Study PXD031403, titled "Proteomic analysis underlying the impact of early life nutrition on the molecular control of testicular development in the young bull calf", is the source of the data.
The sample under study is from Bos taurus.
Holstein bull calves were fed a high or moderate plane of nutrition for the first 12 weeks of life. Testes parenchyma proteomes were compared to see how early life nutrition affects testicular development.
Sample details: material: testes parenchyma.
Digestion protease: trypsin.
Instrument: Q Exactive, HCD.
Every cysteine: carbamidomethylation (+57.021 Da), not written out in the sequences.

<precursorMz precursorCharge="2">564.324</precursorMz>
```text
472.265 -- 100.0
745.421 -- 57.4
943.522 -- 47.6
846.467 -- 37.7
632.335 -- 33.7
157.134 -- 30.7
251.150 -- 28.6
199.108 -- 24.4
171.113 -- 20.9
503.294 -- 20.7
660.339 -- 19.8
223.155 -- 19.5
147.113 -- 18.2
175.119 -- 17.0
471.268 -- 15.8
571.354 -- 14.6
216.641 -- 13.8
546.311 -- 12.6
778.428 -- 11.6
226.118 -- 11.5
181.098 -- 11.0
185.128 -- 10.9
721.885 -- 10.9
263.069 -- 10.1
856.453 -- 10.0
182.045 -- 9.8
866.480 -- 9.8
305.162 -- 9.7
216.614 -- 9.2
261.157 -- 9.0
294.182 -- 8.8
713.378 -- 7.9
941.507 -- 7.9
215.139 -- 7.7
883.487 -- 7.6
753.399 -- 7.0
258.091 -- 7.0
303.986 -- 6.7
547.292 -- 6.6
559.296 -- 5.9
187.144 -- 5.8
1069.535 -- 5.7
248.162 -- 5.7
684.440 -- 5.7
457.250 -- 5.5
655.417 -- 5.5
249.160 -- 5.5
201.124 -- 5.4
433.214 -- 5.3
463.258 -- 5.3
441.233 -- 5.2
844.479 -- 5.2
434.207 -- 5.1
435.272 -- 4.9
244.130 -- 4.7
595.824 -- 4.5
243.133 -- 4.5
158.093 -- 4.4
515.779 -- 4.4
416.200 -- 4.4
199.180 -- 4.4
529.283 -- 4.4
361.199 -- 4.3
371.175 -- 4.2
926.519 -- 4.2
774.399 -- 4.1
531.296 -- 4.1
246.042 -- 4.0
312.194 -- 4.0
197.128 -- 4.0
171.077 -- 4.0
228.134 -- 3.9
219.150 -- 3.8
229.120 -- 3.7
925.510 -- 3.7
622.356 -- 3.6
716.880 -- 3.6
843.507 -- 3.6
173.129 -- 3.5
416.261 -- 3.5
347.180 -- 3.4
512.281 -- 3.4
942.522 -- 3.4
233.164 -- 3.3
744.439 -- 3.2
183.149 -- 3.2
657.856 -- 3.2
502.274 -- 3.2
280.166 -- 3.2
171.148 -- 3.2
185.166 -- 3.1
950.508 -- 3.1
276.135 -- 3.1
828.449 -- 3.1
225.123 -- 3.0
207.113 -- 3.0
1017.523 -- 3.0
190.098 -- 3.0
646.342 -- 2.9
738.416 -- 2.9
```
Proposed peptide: ALPTLESLQR (almost certain, 99%)
Modifications: none
Molecular formula: C49H86N14O16
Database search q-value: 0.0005
Protein match: phosphatidylinositol-3,4,5-trisphosphate 5-phosphatase (INPP5D, A7MBK3)
Location: 227-236
Measured neutral mass: 1126.633 Da
Peak assignments: 175.119 is y1 | 416.261 is y3 | 503.294 is y4 | 632.335 is y5 | 745.421 is y6 | 846.467 is y7 | 943.522 is y8 | 472.265 is y8^2+ | 185.128 is b2 | 158.093 is y1-NH3 | 828.449 is y7-H2O | 925.510 is y8-H2O | 463.258 is y8-H2O^2+ | 157.134 is a2 | 294.182 is LPT-H2O internal | 312.194 is LPT internal | 441.233 is PTLE internal | 926.519 is y8-H2O iso1